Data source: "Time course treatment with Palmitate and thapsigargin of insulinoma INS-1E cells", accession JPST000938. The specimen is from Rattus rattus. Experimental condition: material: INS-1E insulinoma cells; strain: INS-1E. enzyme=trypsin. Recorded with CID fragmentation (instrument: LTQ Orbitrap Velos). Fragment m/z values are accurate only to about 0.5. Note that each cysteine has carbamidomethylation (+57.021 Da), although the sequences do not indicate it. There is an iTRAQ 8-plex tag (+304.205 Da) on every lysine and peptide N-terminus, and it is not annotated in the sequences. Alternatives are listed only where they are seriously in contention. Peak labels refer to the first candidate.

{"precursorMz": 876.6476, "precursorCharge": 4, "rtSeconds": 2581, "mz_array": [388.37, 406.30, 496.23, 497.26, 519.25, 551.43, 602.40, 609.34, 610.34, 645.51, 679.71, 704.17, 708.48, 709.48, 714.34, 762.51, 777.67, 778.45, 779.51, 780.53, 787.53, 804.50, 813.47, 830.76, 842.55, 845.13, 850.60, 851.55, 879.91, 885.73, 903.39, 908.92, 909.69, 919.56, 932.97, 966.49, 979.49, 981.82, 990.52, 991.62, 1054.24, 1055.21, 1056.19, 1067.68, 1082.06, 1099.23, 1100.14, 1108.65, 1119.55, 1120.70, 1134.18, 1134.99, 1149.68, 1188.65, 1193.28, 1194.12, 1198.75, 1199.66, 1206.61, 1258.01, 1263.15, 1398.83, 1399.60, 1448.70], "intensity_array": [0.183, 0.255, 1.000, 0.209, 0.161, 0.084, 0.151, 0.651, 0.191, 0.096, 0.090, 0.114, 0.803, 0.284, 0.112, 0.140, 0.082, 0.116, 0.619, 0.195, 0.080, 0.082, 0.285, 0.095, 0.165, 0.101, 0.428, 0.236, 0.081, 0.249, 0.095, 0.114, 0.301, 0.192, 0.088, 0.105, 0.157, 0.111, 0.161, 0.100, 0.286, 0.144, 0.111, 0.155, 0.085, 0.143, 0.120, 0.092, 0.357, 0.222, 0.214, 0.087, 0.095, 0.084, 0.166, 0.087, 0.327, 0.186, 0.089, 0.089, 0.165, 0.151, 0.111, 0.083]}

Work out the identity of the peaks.
406.30,b1
496.23,y4
497.26,y4+i
602.40,b3
609.34,y5
610.34,y5+i
708.48,y6
709.48,y6+i
762.51,y7-NH3
777.67,y13²⁺
779.51,y7
780.53,y7+i
804.50,b5
850.60,y8
851.55,y8+i
919.56,b6
979.49,y9
990.52,b7
991.62,b7+i
1054.24,b16²⁺
1099.23,y18²⁺
1108.65,y10
1119.55,b8
1120.70,b8+i
1134.18,b17²⁺
1149.68,y19²⁺
1188.65,b9-H2O
1193.28,y20²⁺
1198.75,b18²⁺
1206.61,b9
1263.15,b19²⁺
1398.83,b22²⁺

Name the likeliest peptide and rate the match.
TPVSDDAESTSM(ox)FDM(ox)RCEEEAAVLPHSR
Reliability: 0.99

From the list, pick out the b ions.
b1, b3, b5, b6, b7, b8, b9, b16, b17, b18, b19 and b22.

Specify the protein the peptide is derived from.
LIM and calponin homology domains 1 (Limch1, A0A8I5XVC5, Rattus norvegicus), residues 767 to 794.

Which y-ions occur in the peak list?
y4, y5, y6, y7, y8, y9, y10, y13, y18, y19 and y20.